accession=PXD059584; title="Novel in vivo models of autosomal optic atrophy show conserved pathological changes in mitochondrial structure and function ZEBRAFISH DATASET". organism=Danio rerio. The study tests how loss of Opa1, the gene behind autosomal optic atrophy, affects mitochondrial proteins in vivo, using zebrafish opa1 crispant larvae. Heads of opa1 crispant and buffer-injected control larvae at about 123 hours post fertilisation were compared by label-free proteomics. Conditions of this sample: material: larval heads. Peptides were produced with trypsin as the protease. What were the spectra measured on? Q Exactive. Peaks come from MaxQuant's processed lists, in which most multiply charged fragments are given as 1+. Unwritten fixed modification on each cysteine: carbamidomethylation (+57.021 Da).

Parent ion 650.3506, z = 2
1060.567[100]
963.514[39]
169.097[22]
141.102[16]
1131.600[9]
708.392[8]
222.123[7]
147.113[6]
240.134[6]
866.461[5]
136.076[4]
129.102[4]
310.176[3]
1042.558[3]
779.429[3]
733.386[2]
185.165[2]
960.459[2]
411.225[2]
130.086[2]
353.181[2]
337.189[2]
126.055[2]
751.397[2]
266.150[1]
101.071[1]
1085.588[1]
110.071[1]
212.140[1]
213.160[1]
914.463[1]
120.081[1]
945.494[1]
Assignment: APAPPSAPTVTYK
Confidence: 0.99
Calculated mass: 1298.6871 Da
Precursor error: -0.3 ppm
Intensity explained: 93%
Backbone bonds with an ion: 9 of 12
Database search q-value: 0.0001
Measured neutral mass: 1298.687 Da
Stretches of unproven order: A1-P2, P8-V10
Marked peaks: {"y(10)": 1060.567, "y(9)": 963.514, "b(2)": 169.097, "a(2)": 141.102, "y(11)": 1131.600, "y(6)": 708.392, "b(3)-H2O": 222.123, "y(1)": 147.113, "b(3)": 240.134, "y(8)": 866.461, "immonium Y": 136.076, "y(1)-H2O": 129.102, "y(2)": 310.176, "y(10)-H2O": 1042.558, "y(7)": 779.429, "y(3)": 411.225, "y(1)-NH3": 130.086, "int APPS": 353.181, "b(4)": 337.189, "int PAP": 266.150, "a(3)": 212.140}